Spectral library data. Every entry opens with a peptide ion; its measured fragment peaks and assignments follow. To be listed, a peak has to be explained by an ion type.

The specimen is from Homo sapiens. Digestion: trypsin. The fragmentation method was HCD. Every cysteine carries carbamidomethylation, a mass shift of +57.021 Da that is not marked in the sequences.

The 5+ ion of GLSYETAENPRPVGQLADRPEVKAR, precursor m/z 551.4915
136.08/30 imm(Y)
143.12/69 a2
145.10/9 int TA-CO
171.11/27 b2
173.09/9 int TA
175.12/5 y1
201.09/9 int AE
223.11/100 int SY-CO
237.16/7 y4 2+
240.13/6 b3-H2O
251.10/28 int SY
258.14/14 b3
265.12/14 int YE-CO
293.11/11 int YE
380.14/5 int SYE
403.20/5 b4-H2O
428.26/13 y7 2+
485.77/7 y8 2+
521.29/27 y9 2+
577.83/17 y10 2+
597.01/46 y16 3+
635.03/31 y17 3+
670.38/6 y12 2+
678.04/27 y18 3+
701.72/20 y19 3+
735.40/45 y20 3+
768.44/10 y14 2+
778.42/43 y21 3+
Conf.: almost certain, 99%